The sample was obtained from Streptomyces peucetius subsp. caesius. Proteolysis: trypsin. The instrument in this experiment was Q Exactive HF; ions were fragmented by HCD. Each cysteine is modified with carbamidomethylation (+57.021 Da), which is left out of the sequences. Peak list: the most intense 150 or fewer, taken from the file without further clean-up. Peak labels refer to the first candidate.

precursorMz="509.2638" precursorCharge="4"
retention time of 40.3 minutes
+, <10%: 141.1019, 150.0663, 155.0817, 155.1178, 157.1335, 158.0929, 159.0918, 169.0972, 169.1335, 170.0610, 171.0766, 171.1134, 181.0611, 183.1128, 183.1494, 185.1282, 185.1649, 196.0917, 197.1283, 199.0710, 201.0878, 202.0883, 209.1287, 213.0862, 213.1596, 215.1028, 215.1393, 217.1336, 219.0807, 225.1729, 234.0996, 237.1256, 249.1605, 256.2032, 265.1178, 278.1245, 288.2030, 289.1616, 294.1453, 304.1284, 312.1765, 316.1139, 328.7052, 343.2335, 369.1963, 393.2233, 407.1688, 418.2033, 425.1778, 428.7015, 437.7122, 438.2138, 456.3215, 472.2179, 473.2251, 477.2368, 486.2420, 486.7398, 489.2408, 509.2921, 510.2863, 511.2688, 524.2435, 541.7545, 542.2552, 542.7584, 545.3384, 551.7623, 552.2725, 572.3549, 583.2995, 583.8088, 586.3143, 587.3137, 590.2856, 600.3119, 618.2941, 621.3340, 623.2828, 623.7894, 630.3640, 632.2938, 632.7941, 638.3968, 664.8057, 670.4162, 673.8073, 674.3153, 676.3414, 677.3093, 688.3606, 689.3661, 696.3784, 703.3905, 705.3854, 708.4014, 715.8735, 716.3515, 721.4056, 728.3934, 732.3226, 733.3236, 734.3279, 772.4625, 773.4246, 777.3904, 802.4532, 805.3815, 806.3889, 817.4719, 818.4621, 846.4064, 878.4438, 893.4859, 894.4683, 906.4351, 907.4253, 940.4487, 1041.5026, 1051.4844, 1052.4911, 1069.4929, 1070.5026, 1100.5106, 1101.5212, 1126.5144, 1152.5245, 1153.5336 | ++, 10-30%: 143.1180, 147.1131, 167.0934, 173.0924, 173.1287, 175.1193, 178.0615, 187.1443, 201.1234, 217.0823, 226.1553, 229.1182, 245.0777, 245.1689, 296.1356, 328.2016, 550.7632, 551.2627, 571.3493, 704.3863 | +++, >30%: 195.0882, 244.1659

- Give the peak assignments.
  147.1131 y1, 244.1659 y2, 343.2335 y3, 456.3215 y4, 571.3493 y5, 670.4162 y6, 195.0882 b2, 296.1356 b3, 425.1778 b4, 524.2435 b5, 486.2420 b9^2, 1100.5106 b10, 550.7632 b10^2, 632.2938 b11^2, 846.4064 b15^2, 226.1553 y2-H2O, 587.3137 y11-H2O^2, 278.1245 b3-H2O, 407.1688 b4-H2O, 477.2368 b9-H2O^2, 541.7545 b10-H2O^2, 623.2828 b11-H2O^2, 623.7894 b11-NH3^2, 673.8073 b12-H2O^2, 167.0934 a2, 196.0917 b2 13C, 245.1689 y2 13C, 486.7398 b9^2 13C, 542.2552 b10-H2O^2 13C, 542.7584 b10-H2O^2 13C2, 551.2627 b10^2 13C, 551.7623 b10^2 13C2, 572.3549 y5 13C, 632.7941 b11^2 13C, 674.3153 b12-H2O^2 13C, 1101.5212 b10 13C

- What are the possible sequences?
  GHTEVYRGAEYTVDLVPK
Estimated confidence: 0.99
Competing matches: none close

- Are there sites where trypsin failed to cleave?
  The sequence shows 1: after R7.

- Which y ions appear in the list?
  y1, y2, y3, y4, y5 and y6.

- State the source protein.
  Nitrogen regulatory protein P-II (OGH68_26505, A0ABY6ICD7), residues 41 to 58.

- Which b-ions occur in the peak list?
  b2, b3, b4, b5, b9, b10, b11 and b15.